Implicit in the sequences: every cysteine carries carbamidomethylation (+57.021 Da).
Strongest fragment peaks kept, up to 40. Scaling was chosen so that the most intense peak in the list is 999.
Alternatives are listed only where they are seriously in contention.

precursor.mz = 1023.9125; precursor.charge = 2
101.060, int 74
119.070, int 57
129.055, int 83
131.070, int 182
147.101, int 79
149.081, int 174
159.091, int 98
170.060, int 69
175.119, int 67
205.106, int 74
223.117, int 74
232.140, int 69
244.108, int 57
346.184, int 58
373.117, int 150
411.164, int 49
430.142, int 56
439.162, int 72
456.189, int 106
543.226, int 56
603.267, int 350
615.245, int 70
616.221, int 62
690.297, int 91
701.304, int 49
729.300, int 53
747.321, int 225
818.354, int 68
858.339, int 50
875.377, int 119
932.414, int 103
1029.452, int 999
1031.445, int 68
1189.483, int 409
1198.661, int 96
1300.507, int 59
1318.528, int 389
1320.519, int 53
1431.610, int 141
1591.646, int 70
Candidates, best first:
1. WGPDCIECPGGAGSPCNGR	very strong
Mods: only the fixed ones
Formula: C82H123N27O29S3
Monoisotopic mass: 2045.8142 Da
Mass error: -1.8 ppm
Share of listed intensity explained: 74%
Cleavages seen: 14 of 18
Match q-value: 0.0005
Protein match: Stabilin-2 (STAB2, Q8WWQ8)
Position in protein: 105-123
What each peak is: 175.119 is y1+, 232.140 is y2+, 346.184 is y3+, 603.267 is y5+, 690.297 is y6+, 747.321 is y7+, 818.354 is y8+, 875.377 is y9+, 1029.452 is y11+, 1189.483 is y12+, 1318.528 is y13+, 1431.610 is y14+, 1591.646 is y15+, 244.108 is b2+, 456.189 is b4+, 616.221 is b5+, 729.300 is b6+, 858.339 is b7+, 1300.507 is b12+, 701.304 is a6+, 373.117 is int. PDC, 430.142 is int. GPDC, 615.245 is int. PDCIE, 159.091 is imm(W)

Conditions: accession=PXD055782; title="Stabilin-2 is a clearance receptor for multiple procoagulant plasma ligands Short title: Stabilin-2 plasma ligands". Organism(s): Homo sapiens. Proteolysis was carried out with trypsin. Recorded with HCD fragmentation (instrument: Q Exactive).